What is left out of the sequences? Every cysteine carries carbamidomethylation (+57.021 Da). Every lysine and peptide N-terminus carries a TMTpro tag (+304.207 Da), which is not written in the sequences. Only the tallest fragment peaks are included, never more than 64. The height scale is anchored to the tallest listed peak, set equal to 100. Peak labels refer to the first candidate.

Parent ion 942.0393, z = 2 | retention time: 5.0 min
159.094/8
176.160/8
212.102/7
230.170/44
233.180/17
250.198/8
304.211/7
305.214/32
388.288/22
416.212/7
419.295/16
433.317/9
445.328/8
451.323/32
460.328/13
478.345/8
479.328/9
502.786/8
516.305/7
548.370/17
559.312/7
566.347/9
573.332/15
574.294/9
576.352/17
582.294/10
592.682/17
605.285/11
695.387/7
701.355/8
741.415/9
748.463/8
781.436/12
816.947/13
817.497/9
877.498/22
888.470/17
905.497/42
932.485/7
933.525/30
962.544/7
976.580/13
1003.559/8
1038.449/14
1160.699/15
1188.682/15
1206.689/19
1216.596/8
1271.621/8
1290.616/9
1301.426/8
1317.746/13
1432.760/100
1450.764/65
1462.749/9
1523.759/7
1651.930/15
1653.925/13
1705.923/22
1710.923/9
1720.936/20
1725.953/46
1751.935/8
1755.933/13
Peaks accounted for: 451.323 y1, 566.347 y2, 695.387 y3, 1206.689 y8, 576.352 b2, 905.497 b5, 502.786 b6²⁺, 1188.682 b8, 1317.746 b9, 1432.760 b10, 559.312 b2-NH3, 888.470 b5-NH3, 433.317 a1, 1160.699 a8, 933.525 prec-NH3²⁺, 305.214 cleaved tag
Leading candidate: RDTVEVALEDK
Chance of being right: 0.99
Other contenders: n/a
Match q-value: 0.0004
Order not fixed by the main ion series: R1-D2, V4-E5, A7-L8

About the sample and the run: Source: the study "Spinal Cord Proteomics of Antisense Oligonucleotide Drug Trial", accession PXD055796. Taxonomy: Homo sapiens. Recorded for this sample: run type: fraction series; material: spinal cord tissue; extract: high-pH reversed-phase peptide fraction; fraction: 57. The proteins were cleaved with trypsin. These are HCD spectra acquired on Orbitrap Astral.